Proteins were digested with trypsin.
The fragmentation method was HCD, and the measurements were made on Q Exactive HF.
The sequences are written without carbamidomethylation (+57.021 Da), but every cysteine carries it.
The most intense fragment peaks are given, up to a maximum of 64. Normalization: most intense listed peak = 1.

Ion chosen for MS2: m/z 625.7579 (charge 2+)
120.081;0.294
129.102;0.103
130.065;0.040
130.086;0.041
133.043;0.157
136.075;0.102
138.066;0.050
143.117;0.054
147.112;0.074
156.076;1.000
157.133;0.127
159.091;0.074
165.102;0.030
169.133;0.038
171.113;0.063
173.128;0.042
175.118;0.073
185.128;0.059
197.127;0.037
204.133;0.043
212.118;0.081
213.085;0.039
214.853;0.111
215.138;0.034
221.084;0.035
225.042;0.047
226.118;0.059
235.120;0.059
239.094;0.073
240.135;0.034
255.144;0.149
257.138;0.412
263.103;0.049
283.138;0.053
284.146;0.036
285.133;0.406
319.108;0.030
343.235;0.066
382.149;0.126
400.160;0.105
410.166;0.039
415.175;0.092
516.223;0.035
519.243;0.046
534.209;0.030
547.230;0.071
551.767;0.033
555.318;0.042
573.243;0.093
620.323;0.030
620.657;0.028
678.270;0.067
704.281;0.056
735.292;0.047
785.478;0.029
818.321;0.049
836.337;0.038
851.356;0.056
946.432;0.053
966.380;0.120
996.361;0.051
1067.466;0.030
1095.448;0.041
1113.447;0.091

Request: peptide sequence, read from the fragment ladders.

At charge 2+, a precursor m/z of 625.7579 gives a neutral mass of 1249.501 Da.

We read the y series from the C-terminus, starting from water plus a proton (19.018):
y1 156.076: +137.058 = H
y2 255.144: +99.068 = V
y3 415.175: +160.031 = C(+57.02)
y4 516.223: +101.048 = T
y5 573.243: +57.020 = G
y6 704.281: +131.038 = M
y7 851.356: +147.075 = F
y8 966.380: +115.024 = D
y9 1113.447: +147.067 = F
Mass difference, last y ion to MH+: 137.06 = H

b series, read from the N-terminus, starting from a proton (1.007):
b2 285.133: +284.126 = a gap that could be F + H
b3 400.160: +115.027 = D
b4 547.230: +147.070 = F
b5 678.270: +131.040 = M
b6 735.292: +57.022 = G
b7 836.337: +101.045 = T
b8 996.361: +160.024 = C(+57.02)
b9 1095.448: +99.087 = V
Whole peptide (MH+, less water) minus the last b ion: 137.05 = H

The peptide HFDFMGTCVH is the match, with a theoretical mass of 1249.501 Da.

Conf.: near certain
Peak annotations: 156.076 (y1), 255.144 (y2), 415.175 (y3), 516.223 (y4), 573.243 (y5), 704.281 (y6), 851.356 (y7), 966.380 (y8), 1113.447 (y9), 285.133 (b2), 400.160 (b3), 547.230 (b4), 678.270 (b5), 735.292 (b6), 836.337 (b7), 996.361 (b8), 1095.448 (b9), 138.066 (y1-H2O), 382.149 (b3-H2O), 818.321 (b7-H2O), 257.138 (a2), 263.103 (internal FD), 319.108 (internal GTC), 410.166 (internal FDF), 120.081 (imm(F)), 133.043 (imm(C(cam)))